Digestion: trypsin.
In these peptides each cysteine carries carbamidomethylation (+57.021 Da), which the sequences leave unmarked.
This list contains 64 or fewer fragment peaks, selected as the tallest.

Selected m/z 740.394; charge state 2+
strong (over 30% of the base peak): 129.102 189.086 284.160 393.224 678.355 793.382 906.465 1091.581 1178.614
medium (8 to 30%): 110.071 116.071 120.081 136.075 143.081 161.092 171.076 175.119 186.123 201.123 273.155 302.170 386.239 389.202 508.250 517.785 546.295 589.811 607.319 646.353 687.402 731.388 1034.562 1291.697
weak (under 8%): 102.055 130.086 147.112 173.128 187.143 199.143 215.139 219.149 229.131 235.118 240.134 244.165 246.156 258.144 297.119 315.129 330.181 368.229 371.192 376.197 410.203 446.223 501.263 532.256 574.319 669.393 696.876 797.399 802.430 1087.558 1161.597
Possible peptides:
#1 STLSGKLDAVDFAR | 99%
Mods: none
Monoisotopic mass: 1478.7729 Da
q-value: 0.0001
Residues whose order the peaks leave open: none
Marked peaks:
| m/z | ion |
|---|---|
| 120.081 | immonium F |
| 161.092 | a2 |
| 171.076 | b2-H2O |
| 173.128 | internal LS-CO |
| 175.119 | y1 |
| 186.123 | internal GK |
| 187.143 | internal TL-CO |
| 189.086 | b2 |
| 201.123 | internal LS |
| 215.139 | internal TL |
| 229.131 | y2-NH3 |
| 240.134 | internal LSG-H2O |
| 246.156 | y2 |
| 258.144 | internal LSG |
| 273.155 | internal SGK |
| 284.160 | b3-H2O |
| 302.170 | b3 |
| 371.192 | b4-H2O |
| 376.197 | y3-NH3 |
| 386.239 | internal LSGK |
| 389.202 | b4 |
| 393.224 | y3 |
| 446.223 | b5 |
| 508.250 | y4 |
| 517.785 | y9++ |
| 546.295 | y10++ |
| 574.319 | b6 |
| 589.811 | y11++ |
| 607.319 | y5 |
| 646.353 | y12++ |
| 669.393 | b7-H2O |
| 678.355 | y6 |
| 687.402 | b7 |
| 696.876 | y13++ |
| 731.388 | p-H2O++ |
| 793.382 | y7 |
| 802.430 | b8 |
| 906.465 | y8 |
| 1034.562 | y9 |
| 1087.558 | b11 |
| 1091.581 | y10 |
| 1161.597 | y11-NH3 |
| 1178.614 | y11 |
| 1291.697 | y12 |